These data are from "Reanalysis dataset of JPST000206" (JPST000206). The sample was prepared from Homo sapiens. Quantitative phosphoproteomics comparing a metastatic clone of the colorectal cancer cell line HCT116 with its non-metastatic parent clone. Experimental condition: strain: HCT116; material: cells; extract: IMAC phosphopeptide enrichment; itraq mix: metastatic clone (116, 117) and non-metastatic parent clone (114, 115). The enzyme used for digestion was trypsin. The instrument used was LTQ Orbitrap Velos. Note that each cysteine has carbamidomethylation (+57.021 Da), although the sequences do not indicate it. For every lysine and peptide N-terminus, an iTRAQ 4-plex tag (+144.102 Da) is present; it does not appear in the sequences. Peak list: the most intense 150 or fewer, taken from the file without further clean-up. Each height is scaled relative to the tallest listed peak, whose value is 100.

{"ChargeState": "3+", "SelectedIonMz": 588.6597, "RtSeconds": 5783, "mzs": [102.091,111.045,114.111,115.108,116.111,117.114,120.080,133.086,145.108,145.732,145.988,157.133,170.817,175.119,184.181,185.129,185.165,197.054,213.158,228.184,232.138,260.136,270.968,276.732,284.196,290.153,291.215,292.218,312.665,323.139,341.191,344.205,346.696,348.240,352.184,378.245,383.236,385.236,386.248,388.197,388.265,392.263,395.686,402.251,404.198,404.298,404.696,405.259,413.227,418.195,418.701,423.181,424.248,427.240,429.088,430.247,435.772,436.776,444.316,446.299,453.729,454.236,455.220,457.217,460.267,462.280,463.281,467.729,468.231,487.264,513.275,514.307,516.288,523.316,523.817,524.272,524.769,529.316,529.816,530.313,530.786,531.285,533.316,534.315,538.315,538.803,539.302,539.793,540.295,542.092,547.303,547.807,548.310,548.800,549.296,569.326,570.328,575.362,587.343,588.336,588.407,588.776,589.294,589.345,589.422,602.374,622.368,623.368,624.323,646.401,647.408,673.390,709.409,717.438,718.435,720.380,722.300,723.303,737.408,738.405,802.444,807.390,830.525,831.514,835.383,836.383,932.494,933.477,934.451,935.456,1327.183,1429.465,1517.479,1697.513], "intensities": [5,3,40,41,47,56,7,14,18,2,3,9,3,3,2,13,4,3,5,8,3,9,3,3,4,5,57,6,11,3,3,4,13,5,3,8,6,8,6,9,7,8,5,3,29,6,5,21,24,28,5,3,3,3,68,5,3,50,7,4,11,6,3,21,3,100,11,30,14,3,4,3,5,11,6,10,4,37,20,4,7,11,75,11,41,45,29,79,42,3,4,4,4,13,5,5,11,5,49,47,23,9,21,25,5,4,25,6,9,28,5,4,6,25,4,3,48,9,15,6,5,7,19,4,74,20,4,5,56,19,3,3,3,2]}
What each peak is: 462.280 -> y3; 533.316 -> y4; 835.383 -> b6; 291.215 -> y1; 934.451 -> b7; 117.114 -> tag reporter; 722.300 -> b5; 116.111 -> tag reporter; 115.108 -> tag reporter; 114.111 -> tag reporter; 646.401 -> y5; 717.438 -> y6; 413.227 -> b3-H3PO4; 405.259 -> y2; 836.383 -> b6 iso1; 830.525 -> y7; 935.456 -> b7 iso1; 145.108 -> cleaved tag; 737.408 -> b6-H3PO4; 534.315 -> y4 iso1; 463.281 -> y3 iso1; 723.303 -> b5 iso1; 624.323 -> b5-H3PO4; 807.390 -> a6; 292.218 -> y1 iso1; 647.408 -> y5 iso1; 516.288 -> y4-NH3; 718.435 -> y6 iso1; 284.196 -> int. VIA; 344.205 -> b2
Suggested sequence: QAS(ph)PNIVIALAGNK, 0.99
Molecular formula: C69[13C]6H131N20[15N]2O24P
Theoretical neutral mass: 1762.9586 Da
Intensity explained: 42%
Bond coverage: 10 of 13
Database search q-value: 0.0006
Residues whose order the peaks leave open: Q1-A2, S3-N5